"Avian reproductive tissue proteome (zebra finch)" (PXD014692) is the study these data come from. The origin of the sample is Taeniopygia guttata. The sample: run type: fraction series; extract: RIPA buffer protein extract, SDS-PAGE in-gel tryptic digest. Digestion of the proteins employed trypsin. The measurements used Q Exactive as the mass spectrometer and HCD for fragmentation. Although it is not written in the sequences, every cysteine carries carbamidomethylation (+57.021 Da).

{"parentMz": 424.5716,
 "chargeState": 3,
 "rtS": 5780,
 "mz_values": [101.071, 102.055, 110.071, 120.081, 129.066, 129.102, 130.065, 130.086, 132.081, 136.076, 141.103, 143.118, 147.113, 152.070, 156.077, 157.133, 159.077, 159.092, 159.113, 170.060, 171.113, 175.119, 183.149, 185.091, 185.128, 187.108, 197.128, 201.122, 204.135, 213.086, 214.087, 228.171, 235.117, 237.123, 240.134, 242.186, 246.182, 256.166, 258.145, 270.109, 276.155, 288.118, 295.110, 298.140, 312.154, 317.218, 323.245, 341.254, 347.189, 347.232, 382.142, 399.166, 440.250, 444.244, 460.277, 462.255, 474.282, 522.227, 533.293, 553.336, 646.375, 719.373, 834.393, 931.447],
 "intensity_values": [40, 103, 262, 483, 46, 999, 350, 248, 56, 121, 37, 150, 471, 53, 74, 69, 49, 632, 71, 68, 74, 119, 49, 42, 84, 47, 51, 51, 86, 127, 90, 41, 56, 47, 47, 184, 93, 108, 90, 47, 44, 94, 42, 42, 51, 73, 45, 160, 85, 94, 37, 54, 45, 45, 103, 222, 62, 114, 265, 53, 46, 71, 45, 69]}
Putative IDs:
#1 LKVPDWADTVK (0.99)
Chemical formula: C59H94N14O17; Precursor error: +0.7 ppm; Bond coverage: 9 of 10; Order taken from the database: L1-K2
Fragment matches: y1-H2O = 129.102; W immonium = 159.092; y1 = 147.113; y5 = 533.293; y1-NH3 = 130.086; y4 = 462.255; b2 = 242.186; b3 = 341.254; int(ADT) = 288.118; y3 = 347.232; y2 = 246.182; y5-H2O^2+ = 258.145; y6 = 719.373; y8 = 931.447; int(PDW) = 399.166; b5 = 553.336; int(VPD) = 312.154; int(ADT-H2O) = 270.109; b3-H2O = 323.245; y4-H2O = 444.244; y7 = 834.393; int(KVPD) = 440.250; y2-H2O = 228.171